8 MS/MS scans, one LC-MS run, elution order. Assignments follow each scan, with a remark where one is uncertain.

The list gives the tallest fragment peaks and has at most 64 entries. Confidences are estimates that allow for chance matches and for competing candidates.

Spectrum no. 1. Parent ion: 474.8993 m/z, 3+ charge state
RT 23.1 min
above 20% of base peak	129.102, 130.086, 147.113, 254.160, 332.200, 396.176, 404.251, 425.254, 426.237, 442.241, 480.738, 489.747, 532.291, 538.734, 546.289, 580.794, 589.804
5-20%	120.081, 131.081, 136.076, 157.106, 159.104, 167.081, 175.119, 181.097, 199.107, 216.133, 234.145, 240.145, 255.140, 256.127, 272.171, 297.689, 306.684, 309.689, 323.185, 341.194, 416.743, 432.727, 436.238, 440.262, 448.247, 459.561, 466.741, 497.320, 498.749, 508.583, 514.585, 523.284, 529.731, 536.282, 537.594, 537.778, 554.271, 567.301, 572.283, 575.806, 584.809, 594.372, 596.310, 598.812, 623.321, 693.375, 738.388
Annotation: 147.113 y1 +K, 234.145 y2 +S, 254.160 b2 +RP, 538.734 b9^2, 129.102 y1-H2O, 130.086 y1-NH3, 216.133 y2-H2O, 536.282 y10-H3PO4^2, 584.809 y11-H3PO4^2, 323.185 b3-H3PO4, 240.145 b4-H3PO4^2, 432.727 b8-H3PO4^2, 489.747 b9-H3PO4^2, 529.731 b9-H2O^2, 546.289 b10-H3PO4^2, 589.804 b11-H3PO4^2, 442.241 precursor-H3PO4^3, 341.194 int. RPS
Assignment: RPS[+79.9663]RPSNSNISK
How sure: about even
Other possibilities: RPSRPS[+79.9663]NSNISK (less likely); RPSRPSNS[+79.9663]NISK (less likely)
Protein match: Putative ATP-dependent RNA helicase DHX57 (DHX57, Q6P158)
Species: Homo sapiens

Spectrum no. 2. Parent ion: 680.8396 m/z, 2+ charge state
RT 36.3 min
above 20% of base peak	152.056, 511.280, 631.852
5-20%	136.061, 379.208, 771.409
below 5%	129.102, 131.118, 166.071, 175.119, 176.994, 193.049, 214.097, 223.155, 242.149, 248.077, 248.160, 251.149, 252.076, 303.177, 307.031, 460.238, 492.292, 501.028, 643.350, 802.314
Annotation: 175.119 y1 +R, 303.177 y2 +Q, 242.149 b2 +LQ, 379.208 b3 +H, 492.292 b4 +L, 643.350 y6-H3PO4, 771.409 y7-H3PO4, 511.280 y9-H3PO4^2, 631.852 precursor-H3PO4^2
Assignment: LQHLQASLS[+79.9663]QR
How sure: about even
Other possibilities: LQHLQAS[+79.9663]LSQR (about even)
Protein match: ATP-dependent DNA helicase Q4 (RECQL4, O94761)
Species: Homo sapiens

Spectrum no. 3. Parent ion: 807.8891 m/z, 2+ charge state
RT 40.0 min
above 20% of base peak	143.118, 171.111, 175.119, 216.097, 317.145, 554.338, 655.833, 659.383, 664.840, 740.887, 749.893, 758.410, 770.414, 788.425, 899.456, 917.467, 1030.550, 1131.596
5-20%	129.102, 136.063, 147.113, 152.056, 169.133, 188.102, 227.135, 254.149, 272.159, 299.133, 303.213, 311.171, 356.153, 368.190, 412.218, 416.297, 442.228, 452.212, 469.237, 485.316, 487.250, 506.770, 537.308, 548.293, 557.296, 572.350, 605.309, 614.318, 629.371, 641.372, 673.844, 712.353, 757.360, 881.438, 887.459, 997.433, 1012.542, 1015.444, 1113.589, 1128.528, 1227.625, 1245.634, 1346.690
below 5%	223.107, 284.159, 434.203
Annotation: 175.119 y1 +R, 303.213 y2 +K, 416.297 y3 +L, 757.360 y6 +SSS[+79.9663], 1015.444 y8 +EE, 1128.528 y9 +L, 171.111 b2 +GI, 272.159 b3 +T, 487.250 b5 +NT, 485.316 y4-H3PO4, 572.350 y5-H3PO4, 659.383 y6-H3PO4, 788.425 y7-H3PO4, 917.467 y8-H3PO4, 997.433 y8-H2O, 1030.550 y9-H3PO4, 1131.596 y10-H3PO4, 1245.634 y11-H3PO4, 1346.690 y12-H3PO4, 673.844 y12-H3PO4^2, 254.149 b3-H2O, 368.190 b4-H2O, 469.237 b5-H2O, 712.353 b7-NH3, 143.118 a2, 188.102 int. TN-CO, 216.097 int. TN, 299.133 int. TNT-H2O, 317.145 int. TNT
Assignment: GITNTLEESSS[+79.9663]LKR
How sure: highly likely
Other possibilities: GITNTLEESS[+79.9663]SLKR (less likely)
Intensity explained: 59%
Protein match: DNA excision repair protein ERCC-5 (ERCC5, P28715)
Species: Homo sapiens

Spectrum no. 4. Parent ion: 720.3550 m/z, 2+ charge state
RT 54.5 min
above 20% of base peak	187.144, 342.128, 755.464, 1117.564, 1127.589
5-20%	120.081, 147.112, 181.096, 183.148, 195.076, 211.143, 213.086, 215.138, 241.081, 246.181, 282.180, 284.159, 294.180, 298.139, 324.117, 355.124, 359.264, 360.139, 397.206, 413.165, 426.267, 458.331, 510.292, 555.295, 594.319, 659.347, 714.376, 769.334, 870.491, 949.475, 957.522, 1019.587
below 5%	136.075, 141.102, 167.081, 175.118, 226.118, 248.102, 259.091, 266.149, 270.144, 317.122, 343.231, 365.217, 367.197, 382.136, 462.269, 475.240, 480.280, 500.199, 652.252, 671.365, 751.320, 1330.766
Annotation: 147.112 y1 +K, 246.181 y2 +V, 359.264 y3 +L, 458.331 y4 +V, 755.464 y7 +PAE, 870.491 y8 +D, 957.522 y9 +S, 215.138 b2 +TI, 382.136 b3 +S[+79.9663], 1127.589 y11-H3PO4, 284.159 b3-H3PO4, 187.144 a2, 671.365 precursor-H3PO4^2, 213.086 int. DP, 298.139 int. PAE, 397.206 int. PAEV, 413.165 int. DPAE, 510.292 int. PAEVL
Assignment: TIS[+79.9663]TSDPAEVLVK
How sure: almost certain
Other possibilities: none in contention
Intensity explained: 55%
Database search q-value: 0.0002
Protein match: Protein LYRIC (MTDH, Q86UE4)
Species: Homo sapiens

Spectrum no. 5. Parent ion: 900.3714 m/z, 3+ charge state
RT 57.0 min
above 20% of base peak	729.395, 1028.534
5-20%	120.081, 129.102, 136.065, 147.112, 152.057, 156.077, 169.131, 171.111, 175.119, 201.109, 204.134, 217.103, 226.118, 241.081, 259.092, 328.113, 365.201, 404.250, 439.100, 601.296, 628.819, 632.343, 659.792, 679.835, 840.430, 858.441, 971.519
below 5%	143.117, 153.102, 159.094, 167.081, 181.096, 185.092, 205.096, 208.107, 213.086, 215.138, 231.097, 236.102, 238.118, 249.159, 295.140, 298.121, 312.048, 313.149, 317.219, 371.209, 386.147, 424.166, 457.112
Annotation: 147.112 y1 +K, 204.134 y2 +G, 317.219 y3 +L, 404.250 y4 +S, 632.343 y6 +PM, 729.395 y7 +P, 365.201 y7^2, 858.441 y8 +E, 971.519 y9 +L, 1028.534 y10 +G, 628.819 y12^2 +PM, 259.092 b2 +EE, 129.102 y1-H2O, 840.430 y8-H2O, 241.081 b2-H2O, 328.113 b3-H3PO4, 231.097 a2, 143.117 int. GL-CO, 167.081 int. SP-H2O, 171.111 int. GL, 185.092 int. SP, 226.118 int. PQ, 386.147 int. PQC[+57.0215]
Assignment: EES[+79.9663]PQC[+57.0215]SENQSSPMGLEPPMSLGK
How sure: about even
Other possibilities: EESPQC[+57.0215]SENQSS[+79.9663]PMGLEPPMSLGK (about even); EESPQC[+57.0215]SENQS[+79.9663]SPMGLEPPMSLGK (less likely); EESPQC[+57.0215]S[+79.9663]ENQSSPMGLEPPMSLGK (less likely)
Protein match: Isoform 3 of Ligand-dependent corepressor (LCOR, Q96JN0-3)
Species: Homo sapiens

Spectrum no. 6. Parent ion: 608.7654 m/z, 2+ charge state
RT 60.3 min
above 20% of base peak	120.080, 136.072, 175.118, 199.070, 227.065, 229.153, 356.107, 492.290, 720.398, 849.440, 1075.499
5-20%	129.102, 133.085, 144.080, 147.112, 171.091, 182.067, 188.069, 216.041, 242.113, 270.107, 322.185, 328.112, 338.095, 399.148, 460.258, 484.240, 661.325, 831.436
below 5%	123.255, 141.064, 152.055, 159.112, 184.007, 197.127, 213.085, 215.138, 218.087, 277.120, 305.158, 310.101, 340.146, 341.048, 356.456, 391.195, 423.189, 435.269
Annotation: 175.118 y1 +R, 322.185 y2 +F, 435.269 y3 +L, 492.290 y4 +G, 720.398 y6 +LD, 849.440 y7 +E, 305.158 y2-NH3, 831.436 y7-H2O, 141.064 b2-H3PO4, 270.107 b3-H3PO4, 399.148 b4-H3PO4, 120.080 immonium F
Assignment: AS[+79.9663]EELDGLFR
How sure: almost certain
Other possibilities: none in contention
Intensity explained: 46%
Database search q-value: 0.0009
Protein match: Myocyte-specific enhancer factor 2D (MEF2D, Q14814)
Species: Homo sapiens

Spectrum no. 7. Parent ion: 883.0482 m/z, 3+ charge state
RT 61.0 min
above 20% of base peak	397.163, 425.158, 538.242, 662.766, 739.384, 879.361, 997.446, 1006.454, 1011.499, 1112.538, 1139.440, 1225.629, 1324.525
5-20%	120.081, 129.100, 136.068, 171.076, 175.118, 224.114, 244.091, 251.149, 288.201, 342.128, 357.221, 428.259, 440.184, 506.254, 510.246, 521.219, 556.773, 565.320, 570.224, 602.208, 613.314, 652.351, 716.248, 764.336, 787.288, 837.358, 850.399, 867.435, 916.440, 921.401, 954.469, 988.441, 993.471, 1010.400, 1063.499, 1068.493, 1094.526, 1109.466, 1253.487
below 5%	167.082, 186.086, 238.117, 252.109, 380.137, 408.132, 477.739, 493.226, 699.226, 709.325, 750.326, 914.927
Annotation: 175.118 y1 +R, 288.201 y2 +L, 750.326 y6, 837.358 y7 +S, 1109.466 y10 +GSQ, 425.158 b3 +[+42.0106]-MNH, 538.242 b4 +L, 764.336 b6 +PE, 879.361 b7 +D, 440.184 b7^2, 1010.400 b8 +M, 1139.440 b9 +E, 570.224 b9^2, 1253.487 b10 +N, 1324.525 b11 +A, 662.766 b11^2, 357.221 y3-H3PO4, 428.259 y4-H3PO4, 565.320 y5-H3PO4, 652.351 y6-H3PO4, 739.384 y7-H3PO4, 867.435 y8-H3PO4, 954.469 y9-H3PO4, 477.739 y9-H3PO4^2, 1011.499 y10-H3PO4, 506.254 y10-H3PO4^2, 1112.538 y11-H3PO4, 556.773 y11-H3PO4^2, 1225.629 y12-H3PO4, 613.314 y12-H3PO4^2, 1006.454 y19-H3PO4^2, 408.132 b3-NH3, 521.219 b4-NH3, 397.163 a3, 510.246 a4, 186.086 int. NA, 224.114 int. NH-CO, 244.091 int. EN, 251.149 int. HL, 252.109 int. NH, 342.128 int. PED, 602.208 int. PEDME, 716.248 int. PEDMEN
Assignment: [+42.0106]-MNHLPEDMENALTGSQSSHAS[+79.9663]LR
How sure: almost certain
Other possibilities: none in contention
Intensity explained: 84%
Protein match: STARD3 N-terminal-like protein (STARD3NL, O95772)
Species: Homo sapiens

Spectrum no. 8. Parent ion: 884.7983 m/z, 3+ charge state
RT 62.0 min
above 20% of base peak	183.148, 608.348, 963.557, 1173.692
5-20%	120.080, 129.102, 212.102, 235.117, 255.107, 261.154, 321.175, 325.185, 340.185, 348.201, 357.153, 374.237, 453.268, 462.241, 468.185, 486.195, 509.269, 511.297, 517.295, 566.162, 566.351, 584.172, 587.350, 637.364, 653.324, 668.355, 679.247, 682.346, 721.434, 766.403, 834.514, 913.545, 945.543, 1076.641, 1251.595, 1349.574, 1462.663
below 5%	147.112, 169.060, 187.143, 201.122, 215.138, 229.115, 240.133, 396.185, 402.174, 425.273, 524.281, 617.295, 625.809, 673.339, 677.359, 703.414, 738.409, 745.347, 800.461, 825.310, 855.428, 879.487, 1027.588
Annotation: 147.112 y1 +K, 261.154 y2 +N, 374.237 y3 +I, 511.297 y4 +H, 608.348 y5 +P, 721.434 y6 +I, 834.514 y7 +L, 963.557 y8 +E, 1076.641 y9 +I, 1173.692 y10 +P, 587.350 y10^2, 129.102 y1-H2O, 945.543 y8-H2O, 169.060 b2-NH3, 255.107 b3-H3PO4, 402.174 b4-H3PO4, 584.172 b5-NH3, 745.347 b7-H3PO4, 825.310 b7-H2O, 1349.574 b12-NH3, 1462.663 b13-NH3, 187.143 int. TI-CO, 212.102 int. PN, 215.138 int. TI, 235.117 int. PH, 325.185 int. PNI, 340.185 int. PIE, 348.201 int. IPH, 396.185 int. PSPN, 453.268 int. IPIE, 462.241 int. PHIN, 509.269 int. PSPNI, 566.351 int. PIELI, 120.080 immonium F
Assignment: QGS[+79.9663]FTIEKPSPNIPIELIPHINK
How sure: more likely than not
Other possibilities: QGSFTIEKPS[+79.9663]PNIPIELIPHINK (less likely); QGSFT[+79.9663]IEKPSPNIPIELIPHINK (less likely)
Protein match: Centrosomal protein of 170 kDa (CEP170, Q5SW79)
Species: Homo sapiens

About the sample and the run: The origin of the sample is Homo sapiens. Sample details: material: cancer cell line. Cleavage enzyme: trypsin. The mass spectrometer was Q Exactive Plus.